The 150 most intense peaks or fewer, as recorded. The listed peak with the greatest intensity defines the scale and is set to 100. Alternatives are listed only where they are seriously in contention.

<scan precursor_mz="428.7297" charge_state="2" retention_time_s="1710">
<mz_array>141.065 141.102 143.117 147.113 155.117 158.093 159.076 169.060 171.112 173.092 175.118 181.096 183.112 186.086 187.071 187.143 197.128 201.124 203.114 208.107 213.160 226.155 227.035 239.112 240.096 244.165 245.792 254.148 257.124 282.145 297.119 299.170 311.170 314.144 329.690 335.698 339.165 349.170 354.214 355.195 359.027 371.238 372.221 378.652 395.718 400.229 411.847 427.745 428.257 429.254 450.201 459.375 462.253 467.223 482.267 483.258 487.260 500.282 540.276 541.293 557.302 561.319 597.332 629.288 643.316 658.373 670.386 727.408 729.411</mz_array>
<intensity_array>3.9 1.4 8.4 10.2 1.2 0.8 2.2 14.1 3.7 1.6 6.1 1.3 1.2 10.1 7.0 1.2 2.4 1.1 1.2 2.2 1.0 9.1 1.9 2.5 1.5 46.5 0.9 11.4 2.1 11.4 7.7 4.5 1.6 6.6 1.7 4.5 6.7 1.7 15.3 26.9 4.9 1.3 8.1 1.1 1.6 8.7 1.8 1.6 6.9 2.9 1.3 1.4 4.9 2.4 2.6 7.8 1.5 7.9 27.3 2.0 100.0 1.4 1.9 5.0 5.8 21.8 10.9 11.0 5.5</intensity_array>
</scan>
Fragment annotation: y1 +K (147.113), y2 +P (244.165), y3 +Q (372.221), y4 +Q (500.282), y5 +G (557.302), y6 +L (670.386), y6^2+ (335.698), y7 +G (727.408), b2 +EG (187.071), y2-H2O (226.155), y3-H2O (354.214), y3-NH3 (355.195), y4-H2O (482.267), y4-NH3 (483.258), y5-NH3 (540.276), b2-H2O (169.060), b3-H2O (282.145), b4-H2O (339.165), b5-H2O (467.223), a2 (159.076), int GL-CO (143.117), int GQ-CO (158.093), int GL (171.112), int GQ (186.086), int QQ (257.124), int LGQ (299.170), int GQQ (314.144)
First choice: EGLGQQPK, probability 0.99
Modified residues: none
Molecular formula: C36H61N11O13
Error: -0.2 ppm
Intensity explained: 72%
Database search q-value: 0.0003
Measured neutral mass: 855.445 Da
Order taken from the database: none

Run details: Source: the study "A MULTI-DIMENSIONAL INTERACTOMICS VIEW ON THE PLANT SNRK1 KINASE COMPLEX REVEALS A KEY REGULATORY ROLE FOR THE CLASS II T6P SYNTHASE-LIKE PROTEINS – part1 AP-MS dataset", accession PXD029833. This sample is of Arabidopsis thaliana origin. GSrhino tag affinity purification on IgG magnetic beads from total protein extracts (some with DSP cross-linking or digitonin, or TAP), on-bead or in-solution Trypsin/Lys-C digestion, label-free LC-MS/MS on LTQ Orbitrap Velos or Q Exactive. Proteins were cut into peptides with trypsin.